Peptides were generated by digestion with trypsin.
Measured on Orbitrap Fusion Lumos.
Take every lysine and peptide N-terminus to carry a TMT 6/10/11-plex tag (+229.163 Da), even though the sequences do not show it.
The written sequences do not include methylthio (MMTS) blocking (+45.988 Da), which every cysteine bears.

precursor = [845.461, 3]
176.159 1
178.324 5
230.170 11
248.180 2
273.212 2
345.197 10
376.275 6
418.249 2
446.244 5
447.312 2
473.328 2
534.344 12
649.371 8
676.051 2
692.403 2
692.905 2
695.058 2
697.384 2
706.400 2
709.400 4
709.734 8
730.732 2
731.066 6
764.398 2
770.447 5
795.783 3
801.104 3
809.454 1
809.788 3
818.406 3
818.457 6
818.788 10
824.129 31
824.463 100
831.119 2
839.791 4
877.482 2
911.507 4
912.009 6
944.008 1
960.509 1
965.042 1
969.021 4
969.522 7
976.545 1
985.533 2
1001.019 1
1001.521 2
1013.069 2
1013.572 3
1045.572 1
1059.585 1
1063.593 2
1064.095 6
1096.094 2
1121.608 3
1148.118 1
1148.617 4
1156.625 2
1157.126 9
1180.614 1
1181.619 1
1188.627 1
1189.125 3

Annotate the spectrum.
ion	m/z
y1 +K	376.275
y2 +A	447.312
y3 +S	534.344
y4 +D	649.371
y5 +D	764.398
y6 +L	877.482
y7 +V	976.545
y15^3+	730.732
b1 +D	345.197
b2 +T	446.244
b8^2+	706.400
b13^2+	1001.019
y8-64	1059.585
y9-64	1188.627
a2	418.249
precursor-64^3+	824.129
precursor-17^3+	839.791
whole tag	230.170
b13^2+ iso1	1001.521

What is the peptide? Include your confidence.
DTPPKREEM[Oxidation]VLDDSAK (confidence 99%)